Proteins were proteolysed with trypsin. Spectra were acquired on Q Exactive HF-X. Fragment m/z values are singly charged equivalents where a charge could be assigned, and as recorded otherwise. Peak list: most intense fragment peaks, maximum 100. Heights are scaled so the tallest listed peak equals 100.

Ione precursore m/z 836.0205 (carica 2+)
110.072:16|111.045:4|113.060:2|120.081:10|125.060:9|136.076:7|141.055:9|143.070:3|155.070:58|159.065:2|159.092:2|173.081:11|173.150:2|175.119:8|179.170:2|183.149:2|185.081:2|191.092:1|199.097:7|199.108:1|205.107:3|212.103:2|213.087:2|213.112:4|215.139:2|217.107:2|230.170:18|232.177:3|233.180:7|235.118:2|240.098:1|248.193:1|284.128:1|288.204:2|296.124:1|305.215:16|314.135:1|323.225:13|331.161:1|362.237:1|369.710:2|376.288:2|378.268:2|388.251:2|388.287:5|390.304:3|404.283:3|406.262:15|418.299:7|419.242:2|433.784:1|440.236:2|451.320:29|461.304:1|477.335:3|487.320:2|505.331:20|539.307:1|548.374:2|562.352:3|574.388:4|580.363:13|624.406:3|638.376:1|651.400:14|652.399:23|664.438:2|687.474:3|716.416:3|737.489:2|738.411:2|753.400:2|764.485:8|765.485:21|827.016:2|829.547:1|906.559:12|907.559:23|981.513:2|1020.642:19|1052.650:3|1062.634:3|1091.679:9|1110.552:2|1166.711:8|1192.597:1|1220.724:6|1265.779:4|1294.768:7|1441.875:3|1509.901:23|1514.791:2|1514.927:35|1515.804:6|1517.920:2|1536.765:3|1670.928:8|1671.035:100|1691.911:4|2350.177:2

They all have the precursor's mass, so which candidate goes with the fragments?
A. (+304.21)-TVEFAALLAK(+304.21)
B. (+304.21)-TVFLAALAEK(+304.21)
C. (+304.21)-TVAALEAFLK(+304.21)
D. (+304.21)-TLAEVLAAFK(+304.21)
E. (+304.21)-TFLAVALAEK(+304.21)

B.

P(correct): 0.99
Ions assigned: y_1 +K(+304.21) 451.32, y_2 +E 580.36, y_3 +A 651.40, y_4 +L 764.49, y_6 +AA 906.56, y_8 +FL 1166.71, y_9 +V 1265.78, b_1 +(+304.21)-T 406.26, b_2 +V 505.33, b_3 +F 652.40, b_4 +L 765.49, b_6 +AA 907.56, b_7 +L 1020.64, b_8 +A 1091.68, b_9 +E 1220.72, y_2-H2O 562.35, b_2-H2O 487.32, a_1 378.27, a_2 477.34, a_3 624.41, a_4 737.49, prec-H2O^2 827.02, prec 1671.04, immonium F 120.08, tag ion 305.22